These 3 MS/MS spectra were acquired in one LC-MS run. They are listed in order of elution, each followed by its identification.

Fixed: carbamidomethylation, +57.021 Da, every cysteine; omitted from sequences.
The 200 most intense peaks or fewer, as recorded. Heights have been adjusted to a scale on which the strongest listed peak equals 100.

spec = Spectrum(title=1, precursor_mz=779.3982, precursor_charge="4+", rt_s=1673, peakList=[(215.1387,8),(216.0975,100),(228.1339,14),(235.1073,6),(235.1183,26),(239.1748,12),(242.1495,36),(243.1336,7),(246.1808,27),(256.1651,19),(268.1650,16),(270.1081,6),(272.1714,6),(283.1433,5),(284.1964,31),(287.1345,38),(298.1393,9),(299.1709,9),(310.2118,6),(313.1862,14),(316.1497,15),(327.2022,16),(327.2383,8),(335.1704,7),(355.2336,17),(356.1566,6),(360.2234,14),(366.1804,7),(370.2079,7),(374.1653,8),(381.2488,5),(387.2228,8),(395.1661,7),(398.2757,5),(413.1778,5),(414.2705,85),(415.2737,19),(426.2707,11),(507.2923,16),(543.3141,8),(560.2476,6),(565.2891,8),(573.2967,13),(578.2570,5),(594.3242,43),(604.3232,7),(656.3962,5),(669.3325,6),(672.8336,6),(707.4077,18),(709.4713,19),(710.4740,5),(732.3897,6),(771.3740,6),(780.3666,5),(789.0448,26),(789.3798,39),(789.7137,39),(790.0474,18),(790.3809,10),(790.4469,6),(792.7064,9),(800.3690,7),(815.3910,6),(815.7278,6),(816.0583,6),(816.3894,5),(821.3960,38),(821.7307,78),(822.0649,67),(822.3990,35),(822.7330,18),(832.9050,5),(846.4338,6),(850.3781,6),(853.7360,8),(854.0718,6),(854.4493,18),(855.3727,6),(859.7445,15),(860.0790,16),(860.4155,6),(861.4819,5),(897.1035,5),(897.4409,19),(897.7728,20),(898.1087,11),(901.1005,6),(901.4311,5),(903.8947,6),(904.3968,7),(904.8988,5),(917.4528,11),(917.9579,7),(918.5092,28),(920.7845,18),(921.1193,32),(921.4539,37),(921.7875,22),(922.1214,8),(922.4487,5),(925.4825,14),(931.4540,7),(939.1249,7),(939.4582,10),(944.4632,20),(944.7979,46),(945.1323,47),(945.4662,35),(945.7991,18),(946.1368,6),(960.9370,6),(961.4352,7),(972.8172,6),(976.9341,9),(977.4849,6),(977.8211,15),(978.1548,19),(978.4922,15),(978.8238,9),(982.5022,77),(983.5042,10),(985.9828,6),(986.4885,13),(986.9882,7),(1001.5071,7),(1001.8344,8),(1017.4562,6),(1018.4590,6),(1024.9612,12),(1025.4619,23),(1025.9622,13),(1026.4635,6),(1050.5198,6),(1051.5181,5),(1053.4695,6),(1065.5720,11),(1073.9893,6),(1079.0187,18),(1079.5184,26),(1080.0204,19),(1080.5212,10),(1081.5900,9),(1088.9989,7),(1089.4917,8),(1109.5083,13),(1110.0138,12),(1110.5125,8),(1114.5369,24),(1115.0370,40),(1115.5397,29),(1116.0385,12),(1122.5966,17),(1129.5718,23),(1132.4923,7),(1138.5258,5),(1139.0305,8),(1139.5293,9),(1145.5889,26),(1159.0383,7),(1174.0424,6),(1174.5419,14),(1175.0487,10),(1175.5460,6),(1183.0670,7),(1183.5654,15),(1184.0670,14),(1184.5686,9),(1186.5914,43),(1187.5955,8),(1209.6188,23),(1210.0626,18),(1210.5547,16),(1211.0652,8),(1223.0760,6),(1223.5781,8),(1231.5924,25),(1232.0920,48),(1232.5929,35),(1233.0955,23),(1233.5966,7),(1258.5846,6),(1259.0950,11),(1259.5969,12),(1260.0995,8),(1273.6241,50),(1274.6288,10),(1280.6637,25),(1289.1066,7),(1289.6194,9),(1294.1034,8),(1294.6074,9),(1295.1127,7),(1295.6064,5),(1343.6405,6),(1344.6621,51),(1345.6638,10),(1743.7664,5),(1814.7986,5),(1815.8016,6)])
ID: LAVAALNPHAGEHGLFGREEMEEIEPAVK
Probability correct: 90%
Competing matches: none
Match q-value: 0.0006
Peak labels: 414.2705 -> y4, 821.7307 -> y22^3+ isotope, 822.0649 -> y22^3+ 2nd isotope, 1232.0920 -> y22^2+ isotope, 945.1323 -> y26^3+ 2nd isotope, 944.7979 -> y26^3+ isotope, 1115.0370 -> y20^2+ isotope, 789.7137 -> y21^3+ 2nd isotope, 789.3798 -> y21^3+ isotope, 821.3960 -> y22^3+, 921.4539 -> y25^3+ 2nd isotope, 242.1495 -> internal-AVA, 1232.5929 -> y22^2+ 2nd isotope, 822.3990 -> y22^3+ 3rd isotope, 945.4662 -> y26^3+ 3rd isotope, 921.1193 -> y25^3+ isotope, 284.1964 -> b3, 1115.5397 -> y20^2+ 2nd isotope, 246.1808 -> y2, 1079.5184 -> y19^2+ isotope, 789.0448 -> y21^3+, 1231.5924 -> y22^2+, 1114.5369 -> y20^2+, 1233.0955 -> y22^2+ 3rd isotope, 921.7875 -> y25^3+ 3rd isotope, 944.4632 -> y26^3+, 978.1548 -> y27^3+ 2nd isotope, 1080.0204 -> y19^2+ 2nd isotope, 256.1651 -> internal-AAL, 415.2737 -> y4 isotope, 1079.0187 -> y19^2+, 790.0474 -> y21^3+ 3rd isotope, 920.7845 -> y25^3+, 355.2336 -> b4, 268.1650 -> internal-PAV, 977.8211 -> y27^3+ isotope, 1183.5654 -> y21^2+ isotope, 978.4922 -> y27^3+ 3rd isotope, 313.1862 -> internal-AVAA, 1184.0670 -> y21^2+ 2nd isotope, 1174.5419 -> y21-NH3^2+, 986.4885 -> y17^2+ isotope, 1116.0385 -> y20^2+ 3rd isotope, 426.2707 -> b5, 917.4528 -> y16^2+, 1080.5212 -> y19^2+ 3rd isotope, 1175.0487 -> y21-NH3^2+ isotope, 1184.5686 -> y21^2+ 3rd isotope, 299.1709 -> internal-ALN, 298.1393 -> internal-EPA, 327.2383 -> a4, 1223.5781 -> y22-NH3^2+ isotope, 543.3141 -> y5, 1183.0670 -> y21^2+, 370.2079 -> internal-AALN, 917.9579 -> y16^2+ isotope, 395.1661 -> internal-HAGE, 986.9882 -> y17^2+ 2nd isotope, 977.4849 -> y27^3+, 1175.5460 -> y21-NH3^2+ 2nd isotope, 1223.0760 -> y22-NH3^2+, 901.1005 -> b25^3+, 985.9828 -> y17^2+, 656.3962 -> y6, 398.2757 -> a5, 901.4311 -> b25^3+ isotope, 897.1035 -> y24^3+
Likely co-fragmented peptide: SQASGFGAM(+15.99)ISFNVK [z=2] - 216.0975 -> b2, 287.1345 -> b3, 360.2234 -> y3, 374.1653 -> b4, 507.2923 -> y4, 578.2570 -> b6, 594.3242 -> y5, 707.4077 -> y6, 925.4825 -> y8, 982.5022 -> y9, 1053.4695 -> b11, 1129.5718 -> y10, 1186.5914 -> y11, 1273.6241 -> y12, 1344.6621 -> y13

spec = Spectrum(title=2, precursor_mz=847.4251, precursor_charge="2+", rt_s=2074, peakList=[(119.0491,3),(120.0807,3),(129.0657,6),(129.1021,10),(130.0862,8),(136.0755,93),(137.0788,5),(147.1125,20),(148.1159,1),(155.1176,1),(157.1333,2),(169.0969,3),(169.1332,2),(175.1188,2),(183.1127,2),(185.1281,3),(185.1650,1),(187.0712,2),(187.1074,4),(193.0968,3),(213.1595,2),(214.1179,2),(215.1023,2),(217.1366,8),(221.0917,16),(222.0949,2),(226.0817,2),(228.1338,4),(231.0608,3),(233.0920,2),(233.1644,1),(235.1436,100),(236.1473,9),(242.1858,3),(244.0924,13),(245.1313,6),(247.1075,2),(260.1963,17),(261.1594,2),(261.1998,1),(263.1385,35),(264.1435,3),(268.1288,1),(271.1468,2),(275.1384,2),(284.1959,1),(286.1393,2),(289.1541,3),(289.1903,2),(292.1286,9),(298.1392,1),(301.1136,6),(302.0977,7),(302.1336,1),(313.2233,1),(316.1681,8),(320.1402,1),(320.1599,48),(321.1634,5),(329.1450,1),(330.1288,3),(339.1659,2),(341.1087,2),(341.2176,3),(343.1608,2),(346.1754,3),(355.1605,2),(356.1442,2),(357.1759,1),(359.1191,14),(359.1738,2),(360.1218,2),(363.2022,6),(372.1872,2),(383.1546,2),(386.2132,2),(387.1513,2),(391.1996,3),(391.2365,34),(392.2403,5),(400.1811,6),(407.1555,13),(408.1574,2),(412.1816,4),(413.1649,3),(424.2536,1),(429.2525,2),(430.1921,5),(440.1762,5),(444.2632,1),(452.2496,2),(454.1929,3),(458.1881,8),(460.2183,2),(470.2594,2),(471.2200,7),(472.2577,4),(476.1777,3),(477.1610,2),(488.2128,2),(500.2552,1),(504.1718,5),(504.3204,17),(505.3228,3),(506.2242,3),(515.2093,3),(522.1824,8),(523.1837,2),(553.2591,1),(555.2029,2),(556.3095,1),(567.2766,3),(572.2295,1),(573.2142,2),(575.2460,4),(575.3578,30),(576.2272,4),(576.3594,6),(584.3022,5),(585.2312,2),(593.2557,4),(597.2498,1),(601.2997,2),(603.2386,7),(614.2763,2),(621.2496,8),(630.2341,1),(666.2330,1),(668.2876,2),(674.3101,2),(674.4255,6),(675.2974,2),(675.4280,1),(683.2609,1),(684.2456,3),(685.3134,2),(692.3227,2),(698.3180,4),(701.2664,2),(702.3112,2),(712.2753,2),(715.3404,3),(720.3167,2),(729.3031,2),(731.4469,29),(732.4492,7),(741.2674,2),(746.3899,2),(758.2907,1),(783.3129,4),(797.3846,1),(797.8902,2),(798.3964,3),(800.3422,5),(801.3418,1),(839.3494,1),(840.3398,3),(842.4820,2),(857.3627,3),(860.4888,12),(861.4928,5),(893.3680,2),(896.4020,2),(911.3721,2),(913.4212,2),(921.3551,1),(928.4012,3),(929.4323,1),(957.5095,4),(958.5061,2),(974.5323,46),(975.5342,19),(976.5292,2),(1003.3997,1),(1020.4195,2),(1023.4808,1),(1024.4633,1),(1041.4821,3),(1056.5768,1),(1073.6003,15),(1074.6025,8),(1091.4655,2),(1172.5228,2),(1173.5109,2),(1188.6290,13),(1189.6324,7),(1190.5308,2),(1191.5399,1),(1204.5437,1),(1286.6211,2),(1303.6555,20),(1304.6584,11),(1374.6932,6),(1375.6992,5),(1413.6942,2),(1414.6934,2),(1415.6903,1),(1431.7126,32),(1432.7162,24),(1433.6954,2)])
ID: VYGADDVNEGVAIMIK
Probability correct: 99%
Competing matches: none
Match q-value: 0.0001
Peak labels: 235.1436 -> a2, 136.0755 -> imm Y, 320.1599 -> b3, 974.5323 -> y9, 263.1385 -> b2, 391.2365 -> y3, 1431.7126 -> y14, 575.3578 -> y5, 731.4469 -> y7, 1432.7162 -> y14 isotope, 1303.6555 -> y12, 147.1125 -> y1, 975.5342 -> y9 isotope, 260.1963 -> y2, 504.3204 -> y4, 221.0917 -> internal-YG, 1073.6003 -> y10, 359.1191 -> internal-GADD, 1188.6290 -> y11, 244.0924 -> internal-NE, 407.1555 -> internal-YGAD, 860.4888 -> y8, 1304.6584 -> y12 isotope, 129.1021 -> y1-H2O, 236.1473 -> a2 isotope, 292.1286 -> internal-YGA, 458.1881 -> internal-DVNE, 1074.6025 -> y10 isotope, 130.0862 -> y1-NH3, 316.1681 -> internal-AIM, 621.2496 -> b6, 302.0977 -> internal-ADD, 732.4492 -> y7 isotope, 1189.6324 -> y11 isotope, 603.2386 -> b6-H2O, 1374.6932 -> y13, 576.3594 -> y5 isotope, 301.1136 -> internal-NEG, 129.0657 -> internal-GA, 400.1811 -> internal-VNEG, 245.1313 -> b2-H2O, 674.4255 -> y6, 363.2022 -> a4, 137.0788 -> imm Y isotope, 321.1634 -> b3 isotope, 1375.6992 -> y13 isotope, 392.2403 -> y3 isotope, 861.4928 -> y8 isotope, 593.2557 -> a6, 957.5095 -> y9-NH3, 228.1338 -> internal-GVA, 187.1074 -> internal-DV-CO, 391.1996 -> b4, 505.3228 -> y4 isotope, 330.1288 -> internal-DDV, 242.1858 -> y2-H2O, 341.2176 -> internal-GVAI, 264.1435 -> b2 isotope, 231.0608 -> internal-DD, 798.3964 -> y15^2+ isotope, 506.2242 -> b5, 193.0968 -> internal-YG-CO, 185.1281 -> internal-AI, 488.2128 -> b5-H2O, 214.1179 -> internal-VN, 842.4820 -> y8-H2O, 187.0712 -> internal-AD, 1173.5109 -> b12-NH3, 1414.6934 -> y14-NH3, 1286.6211 -> y12-NH3, 1172.5228 -> b12-H2O, 343.1608 -> internal-VNE, 408.1574 -> internal-YGAD isotope, 360.1218 -> internal-GADD isotope, 286.1393 -> internal-EGV, 1190.5308 -> b12, 692.3227 -> a7, 720.3167 -> b7, 215.1023 -> internal-DV, 958.5061 -> y9-NH3 isotope, 797.8902 -> y15^2+, 226.0817 -> internal-NE-H2O, 1020.4195 -> b10, 1413.6942 -> y14-H2O, 222.0949 -> internal-YG isotope, 157.1333 -> internal-AI-CO, 976.5292 -> y9 2nd isotope, 429.2525 -> internal-AIMI, 702.3112 -> b7-H2O, 148.1159 -> y1 isotope, 261.1998 -> y2 isotope, 284.1959 -> internal-VAI, 675.4280 -> y6 isotope, 1415.6903 -> y14-NH3 isotope, 1056.5768 -> y10-NH3, 357.1759 -> internal-EGVA, 268.1288 -> internal-EGV-H2O, 1191.5399 -> b12 isotope, 329.1450 -> internal-DVN, 1003.3997 -> b10-NH3

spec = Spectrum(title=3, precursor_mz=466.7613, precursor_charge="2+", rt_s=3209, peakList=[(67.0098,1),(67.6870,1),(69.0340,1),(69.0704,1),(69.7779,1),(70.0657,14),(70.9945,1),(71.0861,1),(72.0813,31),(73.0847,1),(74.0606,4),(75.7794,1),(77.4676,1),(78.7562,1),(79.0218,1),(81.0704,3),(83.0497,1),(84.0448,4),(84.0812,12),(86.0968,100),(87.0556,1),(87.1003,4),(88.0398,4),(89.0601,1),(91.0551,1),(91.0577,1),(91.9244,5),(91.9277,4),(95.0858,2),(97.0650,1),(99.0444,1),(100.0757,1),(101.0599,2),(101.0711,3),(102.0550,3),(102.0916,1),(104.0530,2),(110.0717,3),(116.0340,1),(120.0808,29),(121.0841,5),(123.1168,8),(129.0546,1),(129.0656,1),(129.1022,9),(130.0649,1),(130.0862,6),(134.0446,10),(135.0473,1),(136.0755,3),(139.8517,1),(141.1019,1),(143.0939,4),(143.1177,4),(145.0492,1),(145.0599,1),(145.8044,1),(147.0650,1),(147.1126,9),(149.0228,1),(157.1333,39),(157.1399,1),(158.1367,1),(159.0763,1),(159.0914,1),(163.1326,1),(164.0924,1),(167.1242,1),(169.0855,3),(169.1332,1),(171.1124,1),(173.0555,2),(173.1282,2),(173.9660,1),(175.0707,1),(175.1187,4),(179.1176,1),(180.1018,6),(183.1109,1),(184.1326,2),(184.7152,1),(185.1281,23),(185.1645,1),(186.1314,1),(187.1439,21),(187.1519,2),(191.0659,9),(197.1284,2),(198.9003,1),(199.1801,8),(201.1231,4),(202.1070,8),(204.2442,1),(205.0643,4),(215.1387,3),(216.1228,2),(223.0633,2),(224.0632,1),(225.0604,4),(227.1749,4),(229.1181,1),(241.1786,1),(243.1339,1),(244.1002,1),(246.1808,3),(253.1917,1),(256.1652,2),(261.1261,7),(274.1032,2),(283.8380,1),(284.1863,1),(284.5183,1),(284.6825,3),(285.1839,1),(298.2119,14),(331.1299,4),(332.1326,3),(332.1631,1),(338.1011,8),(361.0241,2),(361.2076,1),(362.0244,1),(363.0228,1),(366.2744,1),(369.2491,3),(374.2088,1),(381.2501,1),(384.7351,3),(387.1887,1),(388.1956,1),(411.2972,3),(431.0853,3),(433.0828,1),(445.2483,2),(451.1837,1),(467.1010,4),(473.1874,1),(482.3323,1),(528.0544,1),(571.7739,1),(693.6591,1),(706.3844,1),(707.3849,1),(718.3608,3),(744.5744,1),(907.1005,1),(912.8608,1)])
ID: AILALLM(+15.99)GD
Probability correct: 99%
Competing matches: none
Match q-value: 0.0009
Peak labels: 86.0968 -> imm L/I, 157.1333 -> a2, 185.1281 -> b2, 298.2119 -> b3, 134.0446 -> y1, 191.0659 -> y2, 338.1011 -> y3, 199.1801 -> internal-IL-CO, 261.1261 -> internal-LM(+15.99), 87.1003 -> imm L/I isotope, 88.0398 -> imm D, 227.1749 -> internal-IL, 205.0643 -> internal-M(+15.99)G, 369.2491 -> b4, 411.2972 -> internal-ILAL, 274.1032 -> y3-CH4SO, 104.0530 -> imm M, 173.0555 -> y2-H2O, 445.2483 -> internal-ALLM(+15.99), 186.1314 -> b2 isotope, 158.1367 -> a2 isotope, 387.1887 -> y4-CH4SO, 451.1837 -> y4, 374.2088 -> internal-LLM(+15.99), 482.3323 -> b5, 116.0340 -> y1-H2O, 135.0473 -> y1 isotope

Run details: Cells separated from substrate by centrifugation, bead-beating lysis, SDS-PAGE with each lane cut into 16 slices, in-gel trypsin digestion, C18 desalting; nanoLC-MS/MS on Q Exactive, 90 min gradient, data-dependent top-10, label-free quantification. The sample: organism: SEM1b microbial consortium (Ruminiclostridium thermocellum, Coprothermobacter proteolyticus, Methanothermobacter thermautotrophicus and others); material: cells from culture; medium: spruce cellulose medium; time: 13 h. Enzyme used for proteolysis: trypsin. Instrument: Q Exactive (fragmentation by HCD).